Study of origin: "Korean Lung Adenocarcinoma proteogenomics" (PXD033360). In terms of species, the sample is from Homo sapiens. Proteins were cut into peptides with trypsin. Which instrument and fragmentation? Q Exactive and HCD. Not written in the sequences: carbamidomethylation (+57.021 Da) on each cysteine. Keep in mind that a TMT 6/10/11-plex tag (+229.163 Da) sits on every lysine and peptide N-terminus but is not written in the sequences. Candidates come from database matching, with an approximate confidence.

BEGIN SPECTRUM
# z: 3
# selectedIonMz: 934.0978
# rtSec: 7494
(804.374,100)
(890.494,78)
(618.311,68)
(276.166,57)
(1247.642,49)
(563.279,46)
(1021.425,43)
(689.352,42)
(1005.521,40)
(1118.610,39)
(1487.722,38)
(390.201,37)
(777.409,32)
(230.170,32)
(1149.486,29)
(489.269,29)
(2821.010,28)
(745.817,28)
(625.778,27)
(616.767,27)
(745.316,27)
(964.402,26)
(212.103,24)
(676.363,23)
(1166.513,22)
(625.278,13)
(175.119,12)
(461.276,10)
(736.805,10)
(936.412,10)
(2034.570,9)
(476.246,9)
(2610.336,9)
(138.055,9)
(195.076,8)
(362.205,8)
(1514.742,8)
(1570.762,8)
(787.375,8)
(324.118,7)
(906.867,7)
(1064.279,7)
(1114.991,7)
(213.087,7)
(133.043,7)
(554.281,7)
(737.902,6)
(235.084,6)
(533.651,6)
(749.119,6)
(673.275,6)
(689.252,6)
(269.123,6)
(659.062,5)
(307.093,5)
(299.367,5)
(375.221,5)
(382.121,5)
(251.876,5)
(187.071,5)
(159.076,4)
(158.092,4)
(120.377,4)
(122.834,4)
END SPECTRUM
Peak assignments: 133.043 is imm(C(cam)), 158.092 is y1-NH3, 159.076 is SA internal, 175.119 is y1, 187.071 is AD internal, 230.170 is intact tag, 276.166 is y2, 362.205 is a1, 390.201 is b1, 461.276 is a2, 476.246 is y4, 489.269 is b2, 563.279 is y5, 618.311 is b3, 676.363 is y6, 689.352 is b4, 777.409 is y7, 804.374 is b5, 890.494 is y8, 936.412 is a6, 964.402 is b6, 1005.521 is y9, 1021.425 is b7, 1118.610 is y10, 1149.486 is b8, 1247.642 is y11, 1487.722 is y13-NH3
Putative IDs:
#1 CVEADCGQM(+15.99)QEELDLTISAETR	90%
Formula: C109[13C]4H187N30[15N]O45S3; Error: +5.4 ppm; Intensity explained: 69%; Cleavages seen: 18 of 21; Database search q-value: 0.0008; Taxon: Homo sapiens; Precursor neutral mass: 2799.272 Da; Order taken from the database: M9-E11, A19-E20